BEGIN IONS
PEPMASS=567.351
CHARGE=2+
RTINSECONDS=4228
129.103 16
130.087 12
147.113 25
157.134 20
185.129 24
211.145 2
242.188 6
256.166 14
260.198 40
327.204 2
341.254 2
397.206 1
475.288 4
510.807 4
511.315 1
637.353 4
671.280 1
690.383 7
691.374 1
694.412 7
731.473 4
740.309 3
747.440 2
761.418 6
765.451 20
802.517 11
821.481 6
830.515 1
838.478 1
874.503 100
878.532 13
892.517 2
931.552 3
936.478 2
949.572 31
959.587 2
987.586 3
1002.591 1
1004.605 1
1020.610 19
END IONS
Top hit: LAALAALIDIK with a sodium ion in place of a proton (+21.982 Da) (unlocalised)
Probability: 0.90
Other candidates: none close
Protein: Parvulin-like PPIase (BruAb1_1919, Q57AV6) | Position in protein: 98-108 | Measured neutral mass: 1132.687 Da
Peak assignments:
129.10	y1-H2O
130.09	y1-NH3
147.11	y1
157.13	a2
185.13	b2
242.19	y2-H2O
256.17	b3
260.20	y2
327.20	internal AALA
397.21	y3
475.29	y9++
510.81	y10++
694.41	y6
747.44	y7-H2O
765.45	y7
874.50	b9
878.53	y8
931.55	y9-H2O
949.57	y9
959.59	a10
987.59	b10
1002.59	y10-H2O
1020.61	y10

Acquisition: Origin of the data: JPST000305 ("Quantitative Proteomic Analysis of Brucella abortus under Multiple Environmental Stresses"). The sample was obtained from Brucella abortus. Brucella abortus was exposed for 3 h to seven single stresses (serum, nutrient starvation, acid/heat/salt/osmotic, peroxide/nitric oxide, oxygen deficiency, iron limitation, polymyxin B) and a combined multi-stress, then compared with a control grown in tryptic soy broth. Label-free proteomics quantified the proteome changes, with two biological and two technical replicates per condition. Conditions of this sample: strain: 104-M; material: cells. Enzyme: trypsin. Acquisition instrument: Q Exactive.